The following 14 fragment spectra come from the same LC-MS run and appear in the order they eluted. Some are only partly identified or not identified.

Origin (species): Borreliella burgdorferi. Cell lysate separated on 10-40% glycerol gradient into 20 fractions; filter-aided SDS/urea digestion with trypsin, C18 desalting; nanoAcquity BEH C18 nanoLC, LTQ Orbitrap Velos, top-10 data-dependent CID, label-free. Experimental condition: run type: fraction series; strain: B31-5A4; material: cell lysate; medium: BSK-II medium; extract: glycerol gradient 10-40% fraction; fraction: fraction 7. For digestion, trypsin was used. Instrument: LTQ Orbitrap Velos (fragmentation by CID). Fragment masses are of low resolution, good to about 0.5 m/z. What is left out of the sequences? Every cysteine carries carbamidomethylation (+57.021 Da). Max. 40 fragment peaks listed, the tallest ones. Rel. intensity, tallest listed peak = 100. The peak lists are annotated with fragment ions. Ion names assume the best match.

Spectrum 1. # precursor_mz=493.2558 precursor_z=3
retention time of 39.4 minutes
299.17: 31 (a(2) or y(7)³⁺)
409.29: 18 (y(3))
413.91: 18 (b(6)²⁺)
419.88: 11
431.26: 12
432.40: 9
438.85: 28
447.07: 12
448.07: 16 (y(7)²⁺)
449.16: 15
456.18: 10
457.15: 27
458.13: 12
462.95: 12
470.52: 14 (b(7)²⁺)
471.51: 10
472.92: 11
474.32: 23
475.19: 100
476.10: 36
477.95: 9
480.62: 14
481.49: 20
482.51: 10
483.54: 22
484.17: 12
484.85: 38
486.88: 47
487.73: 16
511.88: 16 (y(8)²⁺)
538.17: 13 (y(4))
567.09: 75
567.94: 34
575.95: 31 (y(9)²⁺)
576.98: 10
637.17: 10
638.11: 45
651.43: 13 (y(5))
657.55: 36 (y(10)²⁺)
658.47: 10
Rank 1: YYQKKDLEAYR via the M+1 peak [very strong]
Modifications: none

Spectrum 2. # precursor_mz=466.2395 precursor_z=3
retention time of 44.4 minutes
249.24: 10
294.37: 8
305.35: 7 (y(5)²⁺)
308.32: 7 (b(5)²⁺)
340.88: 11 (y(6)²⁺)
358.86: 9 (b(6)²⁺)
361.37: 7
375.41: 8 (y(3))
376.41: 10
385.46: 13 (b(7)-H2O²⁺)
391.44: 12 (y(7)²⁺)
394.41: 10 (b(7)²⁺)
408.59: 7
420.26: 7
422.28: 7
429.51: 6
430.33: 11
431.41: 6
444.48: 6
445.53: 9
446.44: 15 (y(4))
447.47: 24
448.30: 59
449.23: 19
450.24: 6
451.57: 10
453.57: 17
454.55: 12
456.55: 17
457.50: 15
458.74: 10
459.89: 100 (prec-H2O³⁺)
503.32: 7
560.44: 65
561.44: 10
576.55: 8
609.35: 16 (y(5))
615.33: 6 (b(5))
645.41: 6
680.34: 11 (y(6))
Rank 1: TEREVTAYALDK via the M+1 peak [very weak]

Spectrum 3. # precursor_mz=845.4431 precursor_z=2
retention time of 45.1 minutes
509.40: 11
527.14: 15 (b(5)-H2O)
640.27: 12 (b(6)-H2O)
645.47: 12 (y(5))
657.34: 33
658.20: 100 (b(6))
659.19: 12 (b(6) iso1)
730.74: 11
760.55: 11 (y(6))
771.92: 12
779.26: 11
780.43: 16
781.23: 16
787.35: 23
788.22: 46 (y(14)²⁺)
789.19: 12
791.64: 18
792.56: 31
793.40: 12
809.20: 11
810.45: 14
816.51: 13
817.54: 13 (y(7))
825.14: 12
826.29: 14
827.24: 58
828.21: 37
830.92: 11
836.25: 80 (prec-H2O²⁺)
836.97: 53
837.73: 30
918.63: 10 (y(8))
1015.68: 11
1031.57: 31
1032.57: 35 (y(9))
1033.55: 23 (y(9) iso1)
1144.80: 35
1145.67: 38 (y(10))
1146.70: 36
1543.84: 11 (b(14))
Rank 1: DNTTIINTGN[Deamidated]KEQIK [moderate] / DNTTIINTGNKEQIK via the M+1 peak [very weak]
The 1 Da shift has two readings: isotope or deamidation.

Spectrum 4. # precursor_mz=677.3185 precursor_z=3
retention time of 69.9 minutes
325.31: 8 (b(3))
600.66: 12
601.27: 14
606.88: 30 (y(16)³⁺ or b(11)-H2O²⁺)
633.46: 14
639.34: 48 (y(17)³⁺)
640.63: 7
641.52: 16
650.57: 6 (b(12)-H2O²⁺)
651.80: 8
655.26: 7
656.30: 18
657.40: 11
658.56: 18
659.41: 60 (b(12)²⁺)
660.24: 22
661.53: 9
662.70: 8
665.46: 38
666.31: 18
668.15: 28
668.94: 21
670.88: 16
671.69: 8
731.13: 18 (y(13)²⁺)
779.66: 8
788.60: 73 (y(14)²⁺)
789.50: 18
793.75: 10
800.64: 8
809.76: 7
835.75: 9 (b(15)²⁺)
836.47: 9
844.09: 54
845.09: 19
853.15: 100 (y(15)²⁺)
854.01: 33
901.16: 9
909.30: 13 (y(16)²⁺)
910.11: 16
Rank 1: NPIEDGMNFIVSHTDSPR via the M+1 peak [weak]

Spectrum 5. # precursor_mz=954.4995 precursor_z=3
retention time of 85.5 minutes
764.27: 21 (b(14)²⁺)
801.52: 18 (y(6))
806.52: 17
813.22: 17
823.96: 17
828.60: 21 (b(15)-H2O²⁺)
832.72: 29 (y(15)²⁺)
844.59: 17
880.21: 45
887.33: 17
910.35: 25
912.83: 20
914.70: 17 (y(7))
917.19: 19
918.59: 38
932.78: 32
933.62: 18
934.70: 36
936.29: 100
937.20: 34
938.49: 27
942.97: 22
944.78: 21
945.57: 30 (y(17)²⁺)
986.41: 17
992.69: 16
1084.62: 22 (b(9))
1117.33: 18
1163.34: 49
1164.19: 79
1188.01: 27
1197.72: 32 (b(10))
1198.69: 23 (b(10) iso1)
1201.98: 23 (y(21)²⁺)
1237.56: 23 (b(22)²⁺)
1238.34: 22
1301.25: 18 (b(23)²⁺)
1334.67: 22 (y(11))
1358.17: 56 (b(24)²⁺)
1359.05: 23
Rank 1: SLEEPMRQIISNAGFEGSIYIHQIK via the M+1 peak [weak] / SLEEPMRQIISN[Deamidated]AGFEGSIYIHQIK [very weak]
The 1 Da shift has two readings: isotope or deamidation.

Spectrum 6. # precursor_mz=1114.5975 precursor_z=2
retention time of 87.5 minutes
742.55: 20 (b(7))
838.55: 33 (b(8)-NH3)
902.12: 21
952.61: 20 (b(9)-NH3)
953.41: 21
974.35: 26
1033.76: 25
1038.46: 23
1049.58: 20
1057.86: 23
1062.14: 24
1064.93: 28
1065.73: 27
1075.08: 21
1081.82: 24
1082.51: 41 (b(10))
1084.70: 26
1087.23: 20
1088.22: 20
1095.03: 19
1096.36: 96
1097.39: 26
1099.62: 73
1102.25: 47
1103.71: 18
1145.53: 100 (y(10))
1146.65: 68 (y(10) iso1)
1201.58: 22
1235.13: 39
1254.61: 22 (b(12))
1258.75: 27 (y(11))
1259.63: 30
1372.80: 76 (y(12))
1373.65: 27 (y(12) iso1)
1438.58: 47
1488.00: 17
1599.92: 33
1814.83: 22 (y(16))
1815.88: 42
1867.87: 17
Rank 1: GQNISELINLGDQEEILTIK via the M+1 peak [moderate] / GQNISELINLGDQ[Deamidated]EEILTIK [very weak]
The 1 Da shift has two readings: isotope or deamidation.

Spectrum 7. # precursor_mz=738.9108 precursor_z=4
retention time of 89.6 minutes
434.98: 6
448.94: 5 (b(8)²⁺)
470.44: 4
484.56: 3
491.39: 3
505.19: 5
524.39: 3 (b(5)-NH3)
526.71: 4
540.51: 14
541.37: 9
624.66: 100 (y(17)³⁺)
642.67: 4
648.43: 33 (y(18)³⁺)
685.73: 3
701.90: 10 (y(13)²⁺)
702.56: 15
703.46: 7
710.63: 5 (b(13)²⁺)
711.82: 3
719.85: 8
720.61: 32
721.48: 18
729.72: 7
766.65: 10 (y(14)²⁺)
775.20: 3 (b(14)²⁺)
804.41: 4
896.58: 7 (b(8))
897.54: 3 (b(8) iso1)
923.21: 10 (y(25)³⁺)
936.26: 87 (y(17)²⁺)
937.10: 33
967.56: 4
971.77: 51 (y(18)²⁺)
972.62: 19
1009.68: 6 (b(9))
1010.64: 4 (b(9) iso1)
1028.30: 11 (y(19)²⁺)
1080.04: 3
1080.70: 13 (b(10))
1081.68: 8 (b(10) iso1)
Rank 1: AIENIKNIIAPELEGMSALNQVAIDRK via the M+2 peak [moderate] / AIENIKNIIAPELEGMSALN[Deamidated]QVAIDRK via the M+1 peak [very weak]
The 1 Da shift has two readings: isotope or deamidation.

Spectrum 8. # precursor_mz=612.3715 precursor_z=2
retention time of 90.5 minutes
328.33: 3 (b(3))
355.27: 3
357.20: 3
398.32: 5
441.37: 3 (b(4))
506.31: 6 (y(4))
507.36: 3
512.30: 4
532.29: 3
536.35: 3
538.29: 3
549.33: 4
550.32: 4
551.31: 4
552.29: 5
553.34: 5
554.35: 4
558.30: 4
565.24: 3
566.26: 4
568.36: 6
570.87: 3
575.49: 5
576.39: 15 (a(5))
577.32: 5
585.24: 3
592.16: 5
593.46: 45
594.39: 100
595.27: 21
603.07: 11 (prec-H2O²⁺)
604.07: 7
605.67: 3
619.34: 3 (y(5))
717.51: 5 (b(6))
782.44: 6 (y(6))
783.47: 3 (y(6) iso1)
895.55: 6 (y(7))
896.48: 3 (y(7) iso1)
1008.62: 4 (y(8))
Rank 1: TLIIYLPFSR via the M+1 peak [weak]

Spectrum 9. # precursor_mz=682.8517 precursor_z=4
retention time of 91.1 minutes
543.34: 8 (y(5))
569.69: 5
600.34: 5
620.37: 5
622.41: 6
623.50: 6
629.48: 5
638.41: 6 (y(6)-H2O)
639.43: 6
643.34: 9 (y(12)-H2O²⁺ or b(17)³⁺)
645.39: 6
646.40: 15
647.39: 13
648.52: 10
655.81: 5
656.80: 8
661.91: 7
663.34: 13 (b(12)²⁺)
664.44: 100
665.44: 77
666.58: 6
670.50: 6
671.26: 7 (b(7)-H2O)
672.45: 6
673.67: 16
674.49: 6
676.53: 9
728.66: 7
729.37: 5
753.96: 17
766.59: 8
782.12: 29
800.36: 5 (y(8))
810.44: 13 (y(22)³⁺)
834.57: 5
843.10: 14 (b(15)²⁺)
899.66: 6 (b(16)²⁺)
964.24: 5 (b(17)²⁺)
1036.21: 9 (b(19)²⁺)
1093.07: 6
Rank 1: KGLGFDASSFKWVNM[Oxidation]IESGIIDPAK via the M+2 peak [weak] / KGLGFDASSFKWVN[Deamidated]M[Oxidation]IESGIIDPAK via the M+1 peak [very weak]
The 1 Da shift has two readings: isotope or deamidation.

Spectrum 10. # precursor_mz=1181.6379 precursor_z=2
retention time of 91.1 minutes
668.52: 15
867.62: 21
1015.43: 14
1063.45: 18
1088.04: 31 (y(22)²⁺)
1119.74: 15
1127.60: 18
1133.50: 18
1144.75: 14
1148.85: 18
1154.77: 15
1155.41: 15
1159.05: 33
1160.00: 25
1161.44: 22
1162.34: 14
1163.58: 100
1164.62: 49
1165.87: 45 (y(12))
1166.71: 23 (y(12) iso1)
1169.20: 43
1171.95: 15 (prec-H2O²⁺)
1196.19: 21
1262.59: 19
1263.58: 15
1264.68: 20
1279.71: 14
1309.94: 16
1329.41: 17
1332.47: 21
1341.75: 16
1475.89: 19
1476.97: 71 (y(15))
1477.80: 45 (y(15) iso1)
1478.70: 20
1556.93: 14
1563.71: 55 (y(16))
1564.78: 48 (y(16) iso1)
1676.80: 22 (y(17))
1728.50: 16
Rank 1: SVVGNDLLSPTLSNSAILASFGAK via the M+1 peak [weak]

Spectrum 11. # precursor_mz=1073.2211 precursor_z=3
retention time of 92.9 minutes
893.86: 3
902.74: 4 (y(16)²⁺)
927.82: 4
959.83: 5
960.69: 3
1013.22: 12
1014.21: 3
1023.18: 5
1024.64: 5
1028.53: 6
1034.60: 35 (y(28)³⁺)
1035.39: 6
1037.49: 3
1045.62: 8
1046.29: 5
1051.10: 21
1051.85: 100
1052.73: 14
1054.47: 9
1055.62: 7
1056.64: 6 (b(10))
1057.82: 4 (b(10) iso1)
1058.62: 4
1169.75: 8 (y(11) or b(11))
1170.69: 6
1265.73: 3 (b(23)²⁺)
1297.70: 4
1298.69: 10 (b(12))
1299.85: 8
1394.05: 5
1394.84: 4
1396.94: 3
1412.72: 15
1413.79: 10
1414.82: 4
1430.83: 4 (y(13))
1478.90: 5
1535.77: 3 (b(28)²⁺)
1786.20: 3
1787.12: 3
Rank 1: DGVSVAREIELEN[Deamidated]PFENM[Oxidation]GAQLLKEVAIK via the M+1 peak [weak] / DGVSVAREIELENPFEN[Deamidated]M[Oxidation]GAQLLKEVAIK via the M+1 peak [very weak] / DGVSVAREIELENPFENM[Oxidation]GAQ[Deamidated]LLKEVAIK via the M+1 peak [very weak]

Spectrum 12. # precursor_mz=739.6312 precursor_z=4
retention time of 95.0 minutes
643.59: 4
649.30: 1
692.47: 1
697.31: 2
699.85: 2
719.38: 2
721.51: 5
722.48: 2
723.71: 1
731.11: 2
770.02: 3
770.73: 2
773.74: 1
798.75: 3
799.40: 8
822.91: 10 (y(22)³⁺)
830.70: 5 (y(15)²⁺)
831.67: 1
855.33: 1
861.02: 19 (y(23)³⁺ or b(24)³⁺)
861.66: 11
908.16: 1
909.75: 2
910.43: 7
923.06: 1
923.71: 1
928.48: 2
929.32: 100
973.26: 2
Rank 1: GLGFDASSFKWVNM[Oxidation]IESGIIDPAKVTR via the M+1 peak [weak] / GLGFDASSFKWVN[Deamidated]M[Oxidation]IESGIIDPAKVTR [very weak]
The 1 Da shift has two readings: isotope or deamidation.

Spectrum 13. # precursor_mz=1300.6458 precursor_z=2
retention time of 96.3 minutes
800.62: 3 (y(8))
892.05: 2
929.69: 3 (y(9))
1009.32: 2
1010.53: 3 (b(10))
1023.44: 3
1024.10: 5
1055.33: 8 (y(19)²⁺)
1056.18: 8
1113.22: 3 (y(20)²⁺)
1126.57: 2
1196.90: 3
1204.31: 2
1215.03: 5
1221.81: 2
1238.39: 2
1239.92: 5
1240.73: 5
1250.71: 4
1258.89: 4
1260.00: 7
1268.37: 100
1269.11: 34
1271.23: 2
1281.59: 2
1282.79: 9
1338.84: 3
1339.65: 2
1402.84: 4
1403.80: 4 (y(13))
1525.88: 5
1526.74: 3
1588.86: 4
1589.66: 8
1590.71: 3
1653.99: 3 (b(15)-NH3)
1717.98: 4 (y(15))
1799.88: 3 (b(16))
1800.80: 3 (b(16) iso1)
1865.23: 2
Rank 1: GLGFDASSFKWVN[Deamidated]M[Oxidation]IESGIIDPAK via the M+1 peak [moderate]

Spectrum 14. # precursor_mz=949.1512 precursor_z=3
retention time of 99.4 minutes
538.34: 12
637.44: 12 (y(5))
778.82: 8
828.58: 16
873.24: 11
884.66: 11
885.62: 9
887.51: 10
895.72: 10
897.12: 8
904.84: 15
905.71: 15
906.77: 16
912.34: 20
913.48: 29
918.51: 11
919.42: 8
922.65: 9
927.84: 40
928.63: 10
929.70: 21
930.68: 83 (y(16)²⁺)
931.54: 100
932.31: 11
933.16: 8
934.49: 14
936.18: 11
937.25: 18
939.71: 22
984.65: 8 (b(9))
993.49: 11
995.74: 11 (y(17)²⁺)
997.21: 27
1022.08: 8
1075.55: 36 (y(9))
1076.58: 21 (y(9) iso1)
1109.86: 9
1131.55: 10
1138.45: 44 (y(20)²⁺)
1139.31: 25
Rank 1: VEINIGDNEN[Deamidated]DPVFVIPDILPHLDR via the M+1 peak [weak] / VEINIGDN[Deamidated]ENDPVFVIPDILPHLDR via the M+1 peak [very weak] / VEIN[Deamidated]IGDNENDPVFVIPDILPHLDR via the M+1 peak [very weak] / VEINIGDNENDPVFVIPDILPHLDR via the M+2 peak [very weak]
The 1 Da shift has two readings: isotope or deamidation.